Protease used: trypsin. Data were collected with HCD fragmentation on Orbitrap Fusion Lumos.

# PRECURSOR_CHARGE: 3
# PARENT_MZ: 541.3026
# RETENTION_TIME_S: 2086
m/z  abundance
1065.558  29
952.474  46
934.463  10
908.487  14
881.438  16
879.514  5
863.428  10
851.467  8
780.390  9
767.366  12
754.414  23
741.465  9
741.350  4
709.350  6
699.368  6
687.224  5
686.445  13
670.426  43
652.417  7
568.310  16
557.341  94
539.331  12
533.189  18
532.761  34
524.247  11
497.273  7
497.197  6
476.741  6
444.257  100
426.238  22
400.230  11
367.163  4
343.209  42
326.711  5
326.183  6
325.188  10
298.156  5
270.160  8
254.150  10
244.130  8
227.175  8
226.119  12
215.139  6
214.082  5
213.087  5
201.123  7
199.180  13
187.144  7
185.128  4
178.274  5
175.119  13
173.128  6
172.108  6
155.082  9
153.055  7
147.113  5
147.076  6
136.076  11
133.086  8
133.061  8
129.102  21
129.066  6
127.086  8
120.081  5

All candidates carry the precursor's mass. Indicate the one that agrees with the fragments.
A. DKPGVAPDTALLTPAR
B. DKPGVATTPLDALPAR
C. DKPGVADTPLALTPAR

It's A: DKPGVAPDTALLTPAR.

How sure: 98%
Labelled peaks: 127.086: int(PG-CO), 155.082: int(PG), 172.108: y3 2+, 175.119: y1, 185.128: int(AL), 187.144: int(LT-CO), 199.180: int(LL-CO), 213.087: int(PD), 215.139: int(LT), 226.119: b2-H2O, 227.175: int(LL), 244.130: b2, 254.150: int(PGV), 325.188: int(PGVA), 326.183: y3-NH3, 326.711: y6-H2O 2+, 343.209: y3, 444.257: y4, 476.741: b10 2+, 497.273: b5, 539.331: y5-H2O, 557.341: y5, 568.310: b6, 652.417: y6-H2O, 670.426: y6, 741.465: y7, 780.390: b8, 863.428: b9-H2O, 881.438: b9, 934.463: b10-H2O, 952.474: b10, 1065.558: b11